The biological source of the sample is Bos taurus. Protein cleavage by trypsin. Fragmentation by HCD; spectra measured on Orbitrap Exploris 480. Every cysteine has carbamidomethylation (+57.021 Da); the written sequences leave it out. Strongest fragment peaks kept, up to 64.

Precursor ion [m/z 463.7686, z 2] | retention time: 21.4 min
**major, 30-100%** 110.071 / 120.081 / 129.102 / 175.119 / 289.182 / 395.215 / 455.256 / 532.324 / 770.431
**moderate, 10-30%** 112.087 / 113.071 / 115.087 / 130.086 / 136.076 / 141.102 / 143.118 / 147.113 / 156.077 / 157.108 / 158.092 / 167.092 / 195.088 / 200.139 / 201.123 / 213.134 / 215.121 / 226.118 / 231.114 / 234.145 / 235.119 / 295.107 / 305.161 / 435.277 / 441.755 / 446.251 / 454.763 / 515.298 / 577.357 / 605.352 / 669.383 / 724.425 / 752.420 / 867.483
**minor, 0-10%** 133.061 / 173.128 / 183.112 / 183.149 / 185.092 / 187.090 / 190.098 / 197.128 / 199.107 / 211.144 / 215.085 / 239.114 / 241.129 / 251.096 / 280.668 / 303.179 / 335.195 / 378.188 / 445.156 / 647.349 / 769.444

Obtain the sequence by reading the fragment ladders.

For precursor m/z 463.7686 and charge 2+: neutral mass 925.523 Da.

y-ion ladder, read starting at the C-terminus, from H2O plus a proton (19.018):
y1 175.119: +156.101 = R
y? 532.324: +357.205 = a stretch that the mass alone does not identify
y? 669.383: +137.059 = H
y? 770.431: +101.048 = T
MH+ exceeds the last y ion by 156.10, corresponding to R

Beginning at a proton (1.007), read the b ions from the N-terminus:
b? 395.215: +394.208 = a stretch that the mass alone does not identify
b? 605.352: +210.137 = a gap (could be L/I + P, in either order)
b? 752.420: +147.068 = F
Between the last b ion and the whole peptide (MH+ - H2O): 156.10 = R

So far the sequence reads RTH[210.137]FR, with masses in place of the unread parts.

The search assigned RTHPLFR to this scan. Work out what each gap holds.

PL weighs 210.137, for the gap of 210.137.
Total: 925.525 Da calculated, 925.523 Da from the precursor.

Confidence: 99%
Marked peaks: immonium H at 110.07, immonium R-NH3 at 112.09, immonium F at 120.08, y1-H2O at 157.11, y1-NH3 at 158.09, y1 at 175.12, internal PL-CO at 183.15, internal PL at 211.14, internal HP at 235.12, internal TH at 239.11, b2-NH3 at 241.13, b5^2 at 303.18, y2-NH3 at 305.16, y5^2 at 335.20, b3-NH3 at 378.19, b3 at 395.22, prec-H2O^2 at 454.76, prec-NH3^2 at 455.26, y4-NH3 at 515.30, y4 at 532.32, a5 at 577.36, b5 at 605.35, y5 at 669.38, a6 at 724.43, b6 at 752.42, y6 at 770.43